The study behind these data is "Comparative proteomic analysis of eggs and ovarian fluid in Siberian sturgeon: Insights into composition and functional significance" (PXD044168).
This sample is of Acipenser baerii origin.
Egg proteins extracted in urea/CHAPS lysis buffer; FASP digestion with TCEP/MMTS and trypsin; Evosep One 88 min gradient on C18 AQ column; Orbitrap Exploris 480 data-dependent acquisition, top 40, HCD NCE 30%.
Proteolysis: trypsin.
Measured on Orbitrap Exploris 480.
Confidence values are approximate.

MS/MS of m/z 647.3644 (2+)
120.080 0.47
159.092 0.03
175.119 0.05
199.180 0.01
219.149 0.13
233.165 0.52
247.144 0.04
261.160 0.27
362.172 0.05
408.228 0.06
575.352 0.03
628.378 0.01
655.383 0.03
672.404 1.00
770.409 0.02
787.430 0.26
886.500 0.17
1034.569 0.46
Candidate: FIFVDPSLTVR
How sure: 99%
Error: +1.1 ppm | Intensity explained: 86% | Cleavages seen: 6 of 10 | Observed mass: 1292.714 Da | Order not fixed by the main ion series: F1-I2, S7-V10
Labelled peaks:
120.080 0.47 [imm F]
159.092 0.03 [unassigned]
175.119 0.05 [y1]
199.180 0.01 [unassigned]
219.149 0.13 [FV-CO internal]
233.165 0.52 [a2]
247.144 0.04 [FV internal]
261.160 0.27 [b2]
362.172 0.05 [FVD internal]
408.228 0.06 [b3]
575.352 0.03 [y5]
628.378 0.01 [unassigned]
655.383 0.03 [y6-NH3]
672.404 1.00 [y6]
770.409 0.02 [y7-NH3]
787.430 0.26 [y7]
886.500 0.17 [y8]
1034.569 0.46 [unassigned]